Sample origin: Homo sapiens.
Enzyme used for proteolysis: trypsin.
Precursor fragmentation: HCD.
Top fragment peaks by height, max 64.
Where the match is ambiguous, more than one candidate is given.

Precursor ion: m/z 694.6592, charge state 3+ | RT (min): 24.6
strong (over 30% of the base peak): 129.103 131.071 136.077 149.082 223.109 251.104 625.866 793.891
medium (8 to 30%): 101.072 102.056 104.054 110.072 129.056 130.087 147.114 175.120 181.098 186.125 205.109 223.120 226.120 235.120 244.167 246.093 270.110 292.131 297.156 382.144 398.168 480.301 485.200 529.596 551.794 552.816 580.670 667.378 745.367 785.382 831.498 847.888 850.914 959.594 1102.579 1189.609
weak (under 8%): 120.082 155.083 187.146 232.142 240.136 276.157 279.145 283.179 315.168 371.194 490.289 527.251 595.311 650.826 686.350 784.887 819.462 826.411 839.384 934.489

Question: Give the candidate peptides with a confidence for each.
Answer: SYMNPGDQSPADSNKTLEK (prob. 99%)

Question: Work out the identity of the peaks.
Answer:
  129.10 y1-18
  223.11 a2
  793.89 y15^2
  136.08 imm(Y)
  251.10 b2
  1102.58 y10
  104.05 imm(M)
  147.11 y1
  270.11 internal PGD
  551.79 y10^2
  485.20 internal PGDQS
  130.09 y1-17
  102.06 imm(E)
  101.07 imm(Q)
  1189.61 y11
  785.38 y15-17^2
  745.37 y14^2
  382.14 b3
  398.17 internal PGDQ
  850.91 y16^2
  650.83 y12-17^2
  819.46 y7
  276.16 y2
  784.89 y15-18^2
  934.49 y8
  490.29 y4
  595.31 y11^2